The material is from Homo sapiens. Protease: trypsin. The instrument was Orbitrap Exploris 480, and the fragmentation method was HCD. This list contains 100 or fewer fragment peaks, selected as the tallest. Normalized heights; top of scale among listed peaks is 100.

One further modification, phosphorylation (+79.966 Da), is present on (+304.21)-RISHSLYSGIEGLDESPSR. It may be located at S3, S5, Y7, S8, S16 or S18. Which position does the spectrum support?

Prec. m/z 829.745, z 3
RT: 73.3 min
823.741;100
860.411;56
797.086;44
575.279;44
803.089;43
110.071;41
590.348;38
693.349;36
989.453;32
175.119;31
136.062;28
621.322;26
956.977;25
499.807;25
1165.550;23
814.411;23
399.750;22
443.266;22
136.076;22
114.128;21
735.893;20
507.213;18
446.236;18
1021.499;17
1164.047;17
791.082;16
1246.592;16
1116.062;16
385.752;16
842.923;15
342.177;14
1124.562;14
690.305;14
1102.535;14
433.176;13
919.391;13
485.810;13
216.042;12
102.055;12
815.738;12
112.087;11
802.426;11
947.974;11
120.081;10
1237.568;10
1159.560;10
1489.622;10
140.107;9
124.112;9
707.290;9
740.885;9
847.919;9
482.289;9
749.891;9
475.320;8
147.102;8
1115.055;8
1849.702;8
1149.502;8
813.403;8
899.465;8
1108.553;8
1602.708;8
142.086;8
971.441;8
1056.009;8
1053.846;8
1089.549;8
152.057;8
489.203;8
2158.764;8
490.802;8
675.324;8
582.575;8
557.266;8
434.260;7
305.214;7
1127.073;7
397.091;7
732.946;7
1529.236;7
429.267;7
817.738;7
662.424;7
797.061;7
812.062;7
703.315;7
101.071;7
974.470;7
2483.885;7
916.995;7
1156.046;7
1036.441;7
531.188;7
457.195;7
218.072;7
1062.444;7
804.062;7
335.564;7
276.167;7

The fragment evidence, b7++ at 621.322 and y12 at 1246.592, agrees with Y7 but not with S8. What is seen for b5++ at 443.266, b6++ at 499.807 and y13 at 1489.622 fits Y7 and does not fit S5. Ion evidence (b4++ at 399.750, b5++ at 443.266 and b6++ at 499.807) fits Y7, not S3. The peptide is (+304.21)-RISHSLY(+79.97)SGIEGLDESPSR, with the modification on Y7.

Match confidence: 99%
Explained peaks: y1 +R (175.119) | y4 +SPS (446.236) | y5 +E (575.279) | y6 +D (690.305) | y8 +GL (860.411) | y9 +E (989.453) | y10 +I (1102.535) | y11 +G (1159.560) | y12 +S (1246.592) | y13 +Y(+79.97) (1489.622) | y14 +L (1602.708) | b4++ (399.750) | b5++ +S (443.266) | b6++ +L (499.807) | b7++ +Y(+79.97) (621.322) | b9++ +SG (693.349) | b10++ +I (749.891) | b11++ +E (814.411) | b12++ +G (842.923) | b13++ +L (899.465) | b14++ +D (956.977) | b15++ +E (1021.499) | y3-NH3 (342.177) | y5-H2O (557.266) | y9-H2O (971.441) | b5-H2O++ (434.260) | b6-H2O++ (490.802) | b10-H2O++ (740.885) | b14-H2O++ (947.974) | b16-H2O++ (1056.009) | precursor-H3PO4+++ (797.086) | precursor-H2O+++ (823.741) | int. SLY(+79.97)S (531.188) | imm E (102.055) | imm H (110.071) | imm R-NH3 (112.087) | imm Y (136.076) | imm Y(ph) (216.042) | cleaved tag (305.214)